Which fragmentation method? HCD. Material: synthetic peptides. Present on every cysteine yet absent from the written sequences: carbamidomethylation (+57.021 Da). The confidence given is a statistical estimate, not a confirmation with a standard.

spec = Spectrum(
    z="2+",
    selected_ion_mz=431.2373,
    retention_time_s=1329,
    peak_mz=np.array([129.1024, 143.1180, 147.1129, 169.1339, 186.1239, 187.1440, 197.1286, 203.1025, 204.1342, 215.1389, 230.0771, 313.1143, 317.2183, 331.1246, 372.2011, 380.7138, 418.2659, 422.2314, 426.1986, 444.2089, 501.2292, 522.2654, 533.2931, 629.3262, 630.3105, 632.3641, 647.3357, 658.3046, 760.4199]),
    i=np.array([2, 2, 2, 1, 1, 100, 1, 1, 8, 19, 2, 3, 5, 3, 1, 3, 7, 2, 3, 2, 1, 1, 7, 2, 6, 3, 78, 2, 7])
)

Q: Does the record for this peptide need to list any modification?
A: No, none to report.

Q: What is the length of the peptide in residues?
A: The peptide has 8 residues.

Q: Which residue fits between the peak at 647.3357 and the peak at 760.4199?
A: That is a gap of 113.0842, so it matches leucine or isoleucine (L/I) (residue mass 113.0841).

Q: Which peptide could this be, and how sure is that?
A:
#1 TLNDTLGK (confidence 99%)

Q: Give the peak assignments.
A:
a(2) 187.1440
y(6) 647.3357
b(2) 215.1389
y(2) 204.1342
y(5) 533.2931
y(7) 760.4199
y(4) 418.2659
y(6)-NH3 630.3105
y(3) 317.2183
b(4)-H2O 426.1986
internal NDT-H2O 313.1143
internal NDT 331.1246
y(7)^2+ 380.7138
internal ND 230.0771
y(6)-H2O 629.3262
precursor-H2O^2+ 422.2314
b(4) 444.2089
y(1)-H2O 129.1024
y(1) 147.1129
y(2)-H2O 186.1239
b(2)-H2O 197.1286
y(7)-NH3^2+ 372.2011

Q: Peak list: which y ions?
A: y1, y2, y3, y4, y5, y6 and y7.

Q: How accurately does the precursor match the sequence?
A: The theoretical m/z is 431.2374, which gives an error of -0.3 ppm.

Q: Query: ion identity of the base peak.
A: m/z 187.1440 is due to a(2), that is, the first 2 residues (TL), charge 1+, minus CO.